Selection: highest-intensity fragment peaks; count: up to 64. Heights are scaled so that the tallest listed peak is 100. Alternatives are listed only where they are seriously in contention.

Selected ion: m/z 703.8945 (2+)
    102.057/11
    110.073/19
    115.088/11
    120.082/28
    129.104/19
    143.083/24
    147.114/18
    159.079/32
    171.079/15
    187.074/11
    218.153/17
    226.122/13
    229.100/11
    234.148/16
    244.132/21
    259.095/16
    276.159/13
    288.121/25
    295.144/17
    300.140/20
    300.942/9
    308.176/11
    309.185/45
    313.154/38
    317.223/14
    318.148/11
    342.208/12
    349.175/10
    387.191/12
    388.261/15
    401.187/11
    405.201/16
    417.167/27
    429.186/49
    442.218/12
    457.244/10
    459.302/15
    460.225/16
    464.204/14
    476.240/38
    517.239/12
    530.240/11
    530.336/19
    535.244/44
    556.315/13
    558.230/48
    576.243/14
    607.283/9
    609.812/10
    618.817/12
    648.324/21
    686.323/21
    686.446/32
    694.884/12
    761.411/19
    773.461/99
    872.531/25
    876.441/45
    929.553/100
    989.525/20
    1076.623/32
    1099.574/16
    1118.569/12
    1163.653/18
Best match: AATSFGVSGVAAAVAK
Est. probability: 99%
Calculated monoisotopic mass: 1405.7565 Da | Mass error: +12.7 ppm | Explained intensity: 39% | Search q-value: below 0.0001 | Observed mass: 1405.774 Da | Order not fixed by the main ion series: S8-V10
Peak identities: 115.088 is a2, 120.082 is immonium F, 129.104 is y1-H2O, 143.083 is b2, 147.114 is y1, 218.153 is y2, 226.122 is b3-H2O, 244.132 is b3, 313.154 is b4-H2O, 317.223 is y3, 388.261 is y4, 459.302 is y5, 460.225 is b5-H2O, 530.336 is y6, 694.884 is precursor-H2O²⁺, 773.461 is y9, 872.531 is y10, 929.553 is y11, 1076.623 is y12, 1163.653 is y13
Likely co-fragmented peptide: TGEEIDLIADDSK, 2+, precursor 703.35. Ions: 159.079 is b2, 234.148 is y2, 288.121 is b3, 349.175 is y3, 417.167 is b4, 464.204 is y4, 535.244 is y5, 648.324 is y6, 761.411 is y7, 876.441 is y8, 989.525 is y9, 1118.569 is y10

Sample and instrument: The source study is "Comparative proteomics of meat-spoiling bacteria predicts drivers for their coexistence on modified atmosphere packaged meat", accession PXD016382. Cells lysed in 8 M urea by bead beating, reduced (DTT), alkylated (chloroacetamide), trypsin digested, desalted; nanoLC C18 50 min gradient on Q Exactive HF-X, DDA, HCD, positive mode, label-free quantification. Proteins were subjected to digestion with trypsin. Acquisition details: instrument Q Exactive HF-X, fragmentation HCD.